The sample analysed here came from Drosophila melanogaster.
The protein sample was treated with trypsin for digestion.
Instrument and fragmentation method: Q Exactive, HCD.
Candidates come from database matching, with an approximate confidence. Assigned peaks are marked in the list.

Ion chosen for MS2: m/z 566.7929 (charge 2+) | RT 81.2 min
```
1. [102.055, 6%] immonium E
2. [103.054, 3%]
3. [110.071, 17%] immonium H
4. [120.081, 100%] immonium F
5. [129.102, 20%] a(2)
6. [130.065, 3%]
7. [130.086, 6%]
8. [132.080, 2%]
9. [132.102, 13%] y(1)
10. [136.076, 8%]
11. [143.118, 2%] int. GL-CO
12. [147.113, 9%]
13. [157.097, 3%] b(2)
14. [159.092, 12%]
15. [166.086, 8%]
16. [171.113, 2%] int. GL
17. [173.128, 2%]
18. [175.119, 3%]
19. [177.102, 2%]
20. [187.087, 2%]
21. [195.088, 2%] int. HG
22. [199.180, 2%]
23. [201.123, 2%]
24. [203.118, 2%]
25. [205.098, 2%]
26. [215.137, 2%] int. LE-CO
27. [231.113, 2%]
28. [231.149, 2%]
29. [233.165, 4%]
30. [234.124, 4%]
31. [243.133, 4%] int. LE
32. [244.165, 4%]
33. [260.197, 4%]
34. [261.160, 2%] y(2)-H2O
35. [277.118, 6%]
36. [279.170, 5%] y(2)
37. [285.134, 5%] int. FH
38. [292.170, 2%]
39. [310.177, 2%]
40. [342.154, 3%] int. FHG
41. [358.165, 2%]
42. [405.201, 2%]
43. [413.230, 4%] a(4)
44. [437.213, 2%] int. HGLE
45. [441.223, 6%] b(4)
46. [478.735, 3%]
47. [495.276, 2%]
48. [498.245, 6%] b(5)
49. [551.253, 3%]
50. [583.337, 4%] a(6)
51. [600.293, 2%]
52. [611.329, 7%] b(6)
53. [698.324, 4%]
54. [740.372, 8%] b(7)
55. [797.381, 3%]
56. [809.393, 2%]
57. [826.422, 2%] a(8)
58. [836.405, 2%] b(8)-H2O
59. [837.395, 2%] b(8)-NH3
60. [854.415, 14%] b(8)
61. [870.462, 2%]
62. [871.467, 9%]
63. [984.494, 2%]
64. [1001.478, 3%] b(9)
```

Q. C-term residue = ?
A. L/I (leucine or isoleucine).

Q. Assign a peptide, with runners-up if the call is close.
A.
* GVFHGLENFI: 99%

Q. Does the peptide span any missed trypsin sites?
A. Missed cleavages: none.